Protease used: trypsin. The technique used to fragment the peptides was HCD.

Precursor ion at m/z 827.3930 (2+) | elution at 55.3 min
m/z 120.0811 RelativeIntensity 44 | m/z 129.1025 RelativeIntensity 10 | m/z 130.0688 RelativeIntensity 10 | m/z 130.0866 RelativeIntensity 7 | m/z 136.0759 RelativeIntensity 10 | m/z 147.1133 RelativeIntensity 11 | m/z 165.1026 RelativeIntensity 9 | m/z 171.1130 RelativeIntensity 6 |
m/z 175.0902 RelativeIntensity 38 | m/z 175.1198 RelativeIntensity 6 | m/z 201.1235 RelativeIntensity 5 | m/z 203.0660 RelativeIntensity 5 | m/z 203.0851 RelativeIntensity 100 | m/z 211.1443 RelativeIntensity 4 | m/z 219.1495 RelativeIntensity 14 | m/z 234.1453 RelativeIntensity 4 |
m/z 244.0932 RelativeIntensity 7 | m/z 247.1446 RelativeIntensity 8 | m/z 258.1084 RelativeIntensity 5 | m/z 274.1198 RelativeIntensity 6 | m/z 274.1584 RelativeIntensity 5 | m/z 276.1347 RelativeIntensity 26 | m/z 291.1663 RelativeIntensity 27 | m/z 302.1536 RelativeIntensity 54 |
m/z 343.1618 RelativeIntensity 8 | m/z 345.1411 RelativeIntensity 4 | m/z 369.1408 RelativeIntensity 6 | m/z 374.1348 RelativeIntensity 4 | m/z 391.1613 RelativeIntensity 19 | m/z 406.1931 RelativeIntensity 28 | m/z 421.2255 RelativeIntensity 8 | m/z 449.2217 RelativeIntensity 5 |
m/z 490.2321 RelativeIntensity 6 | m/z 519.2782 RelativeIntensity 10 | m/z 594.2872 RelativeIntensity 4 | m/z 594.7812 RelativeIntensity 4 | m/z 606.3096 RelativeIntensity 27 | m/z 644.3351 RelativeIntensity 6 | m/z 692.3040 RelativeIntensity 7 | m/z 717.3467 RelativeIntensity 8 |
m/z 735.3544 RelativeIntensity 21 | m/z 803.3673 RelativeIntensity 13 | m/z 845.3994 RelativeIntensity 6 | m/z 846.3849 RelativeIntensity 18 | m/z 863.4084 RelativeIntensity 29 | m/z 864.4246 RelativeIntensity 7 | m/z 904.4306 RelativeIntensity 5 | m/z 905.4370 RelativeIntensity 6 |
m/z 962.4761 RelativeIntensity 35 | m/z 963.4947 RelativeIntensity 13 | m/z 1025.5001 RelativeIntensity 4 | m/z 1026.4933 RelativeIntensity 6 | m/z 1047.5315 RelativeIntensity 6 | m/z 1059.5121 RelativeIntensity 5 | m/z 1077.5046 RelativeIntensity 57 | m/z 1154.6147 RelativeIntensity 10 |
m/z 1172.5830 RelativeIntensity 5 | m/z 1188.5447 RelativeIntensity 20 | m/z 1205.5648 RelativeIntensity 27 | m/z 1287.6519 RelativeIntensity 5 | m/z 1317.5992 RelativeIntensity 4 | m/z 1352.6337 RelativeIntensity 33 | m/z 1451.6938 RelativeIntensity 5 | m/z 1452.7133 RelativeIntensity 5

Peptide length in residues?
Peptide length = 15 residues.

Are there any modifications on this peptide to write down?
Negative.

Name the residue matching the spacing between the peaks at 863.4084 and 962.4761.
Observed 99.0677, residue mass 99.0684, matched to valine (V).

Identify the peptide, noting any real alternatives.
- MAVFQDVQESIDGSK | very high

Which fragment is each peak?
imm. F 120.0811, y1-H2O 129.1025, y1-NH3 130.0866, y1 147.1133, int. AV 171.1130, a2 175.0902, int. SI 201.1235, b2 203.0851, int. VF-CO 219.1495, y2 234.1453, int. QD 244.0932, int. VF 247.1446, int. QE 258.1084, a3 274.1584, int. FQ 276.1347, y3 291.1663, b3 302.1536, int. QDV 343.1618, int. QES 345.1411, int. FQD 391.1613, y4 406.1931, a4 421.2255, b4 449.2217, int. VFQD 490.2321, y5 519.2782, y11-H2O(2+) 594.2872, y6 606.3096, b6 692.3040, y7-H2O 717.3467, y7 735.3544, y8-H2O 845.3994, y8-NH3 846.3849, y8 863.4084, y9 962.4761, y10 1077.5046, y11-NH3 1188.5447, y11 1205.5648, y12 1352.6337, y13 1451.6938

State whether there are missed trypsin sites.
No missed sites.

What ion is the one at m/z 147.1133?
Peak m/z 147.1133 -> y1: the last residue (K), charge 1+.

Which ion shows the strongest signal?
Peak m/z 203.0851 -> b2: the first 2 residues (MA), charge 1+.

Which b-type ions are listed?
b2, b3, b4 and b6.